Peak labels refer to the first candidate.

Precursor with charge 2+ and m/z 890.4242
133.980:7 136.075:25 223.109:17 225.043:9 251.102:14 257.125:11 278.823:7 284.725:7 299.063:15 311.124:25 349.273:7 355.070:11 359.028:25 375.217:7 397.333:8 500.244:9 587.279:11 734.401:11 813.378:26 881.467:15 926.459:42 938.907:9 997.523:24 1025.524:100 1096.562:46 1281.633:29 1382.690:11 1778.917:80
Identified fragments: imm(Y) (136.075); SY-CO internal (223.109); SY internal (251.102); AGQ internal (257.125); y2 (311.124); b4 (500.244); b5 (587.279); b7 (813.378); b8 (926.459); b9 (1025.524); b10 (1096.562); b12 (1281.633); b13 (1382.690)
Putative peptide: LRDDSPELVAGQTSYE (prob. 0.99)
Mods: none | Formula: C75H118N20O30 | Calculated monoisotopic mass: 1778.8323 Da | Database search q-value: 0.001

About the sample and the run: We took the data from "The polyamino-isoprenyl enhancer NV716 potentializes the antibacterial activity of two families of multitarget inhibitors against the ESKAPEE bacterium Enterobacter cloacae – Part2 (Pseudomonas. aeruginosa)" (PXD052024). Origin (species): Pseudomonas aeruginosa BWHPSA046. Experimental condition: strain: PAO1; material: total cell lysate; extract: streptavidin enrichment of desthiobiotin-clicked proteins. Proteins were subjected to digestion with trypsin. Analysis was carried out on Q Exactive Plus. Fragments with a clear isotope pattern were recalculated as singly charged ions.